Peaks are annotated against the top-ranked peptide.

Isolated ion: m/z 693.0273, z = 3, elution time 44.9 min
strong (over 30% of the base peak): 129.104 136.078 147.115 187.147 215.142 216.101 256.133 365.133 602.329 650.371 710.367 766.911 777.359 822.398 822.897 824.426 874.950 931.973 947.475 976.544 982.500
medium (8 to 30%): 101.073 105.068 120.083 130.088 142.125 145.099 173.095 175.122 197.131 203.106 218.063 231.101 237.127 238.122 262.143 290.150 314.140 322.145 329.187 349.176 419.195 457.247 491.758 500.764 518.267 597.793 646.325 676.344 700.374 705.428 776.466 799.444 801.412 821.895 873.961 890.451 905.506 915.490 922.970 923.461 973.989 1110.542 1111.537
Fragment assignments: 931.973 -> y17(2+) | 187.147 -> a2 | 824.426 -> y15(2+) | 874.950 -> y16(2+) | 215.142 -> b2 | 602.329 -> y11(2+) | 982.500 -> y18(2+) | 766.911 -> y14(2+) | 129.104 -> y1-18 | 147.115 -> y1 | 710.367 -> y13(2+) | 923.461 -> y17-17(2+) | 349.176 -> y3 | 101.073 -> imm(Q) | 262.143 -> y2 | 700.374 -> y7-18 | 922.970 -> y17-18(2+) | 130.088 -> y1-17 | 197.131 -> b2-18 | 329.187 -> b3 | 973.989 -> y18-17(2+)
First choice: LTNTDITDLRSEGQALSDK
Certainty: confident
Modified residues: none | Protein: DNA topoisomerase 4 subunit A (parC, A0A1D2L5Y2) | Position in protein: 430-448 | Species: Brochothrix thermosphacta | Precursor neutral mass: 2076.060 Da | Order taken from the database: T7-D8, L9-L16

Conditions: Sample details: material: bacterial cells; medium: meat simulation medium; time: exponential growth phase. The sample was digested using trypsin. Instrument: Q Exactive HF-X; fragmentation: HCD.